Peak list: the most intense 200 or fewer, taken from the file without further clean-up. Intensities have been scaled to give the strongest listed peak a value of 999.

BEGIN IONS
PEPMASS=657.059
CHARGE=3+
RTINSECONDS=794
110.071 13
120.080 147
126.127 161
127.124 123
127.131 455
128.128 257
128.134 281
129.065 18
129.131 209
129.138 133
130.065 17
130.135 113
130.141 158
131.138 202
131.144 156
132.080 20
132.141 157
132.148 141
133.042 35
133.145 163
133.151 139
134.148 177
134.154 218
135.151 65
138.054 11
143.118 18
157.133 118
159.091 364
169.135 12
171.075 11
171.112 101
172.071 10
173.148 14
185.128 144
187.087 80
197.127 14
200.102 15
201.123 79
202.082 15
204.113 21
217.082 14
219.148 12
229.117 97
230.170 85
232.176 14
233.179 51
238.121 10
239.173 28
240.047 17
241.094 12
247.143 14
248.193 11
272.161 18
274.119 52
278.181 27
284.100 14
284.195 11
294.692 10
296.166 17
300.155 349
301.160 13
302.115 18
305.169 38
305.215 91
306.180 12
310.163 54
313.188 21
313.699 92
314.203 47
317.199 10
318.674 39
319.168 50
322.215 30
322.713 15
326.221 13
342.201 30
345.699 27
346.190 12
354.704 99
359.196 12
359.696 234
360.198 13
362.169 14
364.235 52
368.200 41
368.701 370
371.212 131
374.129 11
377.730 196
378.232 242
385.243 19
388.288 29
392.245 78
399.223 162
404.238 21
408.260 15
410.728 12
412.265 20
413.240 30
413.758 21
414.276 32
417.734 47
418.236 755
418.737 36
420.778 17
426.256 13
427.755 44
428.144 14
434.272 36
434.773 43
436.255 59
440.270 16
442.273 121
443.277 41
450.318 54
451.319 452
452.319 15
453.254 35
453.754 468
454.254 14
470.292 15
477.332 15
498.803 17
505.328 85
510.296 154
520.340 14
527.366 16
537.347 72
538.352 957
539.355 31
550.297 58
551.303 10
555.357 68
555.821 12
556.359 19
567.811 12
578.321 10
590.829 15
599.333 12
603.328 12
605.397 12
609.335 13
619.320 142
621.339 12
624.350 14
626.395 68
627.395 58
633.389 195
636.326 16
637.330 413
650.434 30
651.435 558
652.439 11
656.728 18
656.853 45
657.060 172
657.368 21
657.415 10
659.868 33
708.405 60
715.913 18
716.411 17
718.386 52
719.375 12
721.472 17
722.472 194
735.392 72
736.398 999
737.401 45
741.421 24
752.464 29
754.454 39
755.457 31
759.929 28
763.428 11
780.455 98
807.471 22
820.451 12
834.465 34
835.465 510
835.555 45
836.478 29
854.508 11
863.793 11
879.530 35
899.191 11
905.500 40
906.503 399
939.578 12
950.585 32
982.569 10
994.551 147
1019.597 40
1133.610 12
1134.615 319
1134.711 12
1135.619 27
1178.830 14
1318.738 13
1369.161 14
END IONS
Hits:
1. [TMTpro]-MNSVVALDLAISK[TMTpro]: 99%
Formula: C75[13C]14H155N17[15N]4O25S; Share of listed intensity explained: 60%; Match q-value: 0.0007; From protein: Nidogen-1 (NID1, P14543); Protein positions: 1170-1182; Taxon: Homo sapiens; Stretches of unproven order: none
Assignments: 451.319 y1, 538.352 y2, 651.435 y3, 326.221 y3++, 722.472 y4, 835.555 y5, 950.585 y6, 1134.711 y8, 436.255 b1, 550.297 b2, 637.330 b3, 736.398 b4, 835.465 b5, 906.503 b6, 1134.615 b8, 1318.738 b10, 520.340 y2-H2O, 619.320 b3-H2O, 718.386 b4-H2O, 719.375 b4-NH3, 408.260 a1, 609.335 a3, 708.405 a4, 807.471 a5, 657.060 prec+++, 143.118 int(VA-CO), 157.133 int(AL-CO), 171.112 int(VA), 185.128 int(AL), 201.123 int(IS), 202.082 int(NS), 229.117 int(LD), 272.161 int(AIS), 284.195 int(VAL), 300.155 int(ALD), 342.201 int(LDL), 385.243 int(LAIS), 399.223 int(VALD), 413.240 int(ALDL), 305.215 whole tag, 126.127 tag reporter, 127.124 tag reporter, 127.131 tag reporter, 128.128 tag reporter, 128.134 tag reporter, 129.131 tag reporter, 129.138 tag reporter, 130.135 tag reporter, 130.141 tag reporter, 131.138 tag reporter, 131.144 tag reporter, 132.141 tag reporter, 132.148 tag reporter, 133.145 tag reporter, 133.151 tag reporter, 134.148 tag reporter, 134.154 tag reporter, 135.151 tag reporter, 301.160 int(ALD) M+1, 452.319 y1 M+1, 539.355 y2 M+1, 551.303 b2 M+1, 652.439 y3 M+1, 737.401 b4 M+1, 1135.619 b8 M+1

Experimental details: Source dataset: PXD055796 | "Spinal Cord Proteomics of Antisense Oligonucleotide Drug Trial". The sample comes from Homo sapiens. Proteins were cut into peptides with trypsin. Acquisition details: instrument Orbitrap Astral, fragmentation HCD.